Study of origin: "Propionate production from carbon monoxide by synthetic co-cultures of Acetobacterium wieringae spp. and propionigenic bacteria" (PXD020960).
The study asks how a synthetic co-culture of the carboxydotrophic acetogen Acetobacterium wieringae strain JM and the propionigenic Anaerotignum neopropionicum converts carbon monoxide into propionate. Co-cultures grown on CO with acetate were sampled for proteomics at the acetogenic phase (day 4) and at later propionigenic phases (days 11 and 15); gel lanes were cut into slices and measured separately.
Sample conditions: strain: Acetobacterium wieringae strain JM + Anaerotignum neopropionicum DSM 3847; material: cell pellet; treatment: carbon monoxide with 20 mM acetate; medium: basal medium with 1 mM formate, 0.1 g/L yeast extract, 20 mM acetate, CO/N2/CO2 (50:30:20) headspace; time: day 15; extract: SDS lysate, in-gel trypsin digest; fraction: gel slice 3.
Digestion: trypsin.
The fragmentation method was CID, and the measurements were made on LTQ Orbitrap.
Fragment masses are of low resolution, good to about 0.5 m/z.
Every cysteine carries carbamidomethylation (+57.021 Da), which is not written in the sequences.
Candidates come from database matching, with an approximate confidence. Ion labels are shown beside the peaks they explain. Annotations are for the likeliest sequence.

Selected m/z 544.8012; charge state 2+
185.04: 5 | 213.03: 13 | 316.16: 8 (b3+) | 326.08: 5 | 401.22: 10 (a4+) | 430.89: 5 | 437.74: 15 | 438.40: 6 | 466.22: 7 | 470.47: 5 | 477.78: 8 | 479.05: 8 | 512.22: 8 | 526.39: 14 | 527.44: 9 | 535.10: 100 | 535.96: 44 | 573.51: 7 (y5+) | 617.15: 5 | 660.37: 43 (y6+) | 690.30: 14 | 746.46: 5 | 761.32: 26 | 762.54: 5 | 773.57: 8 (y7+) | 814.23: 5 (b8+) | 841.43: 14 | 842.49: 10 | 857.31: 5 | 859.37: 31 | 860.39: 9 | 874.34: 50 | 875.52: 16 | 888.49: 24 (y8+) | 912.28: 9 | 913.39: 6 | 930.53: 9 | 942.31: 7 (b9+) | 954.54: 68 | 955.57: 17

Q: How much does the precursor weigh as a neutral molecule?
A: Applying (m/z − 1.00728) × 2 yields 1087.588 Da.

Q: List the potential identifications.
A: LSDISNAIQK - very strong

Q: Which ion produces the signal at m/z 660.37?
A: The signal at m/z 660.37 is annotated y6+: the last 6 residues (SNAIQK), charge 1+.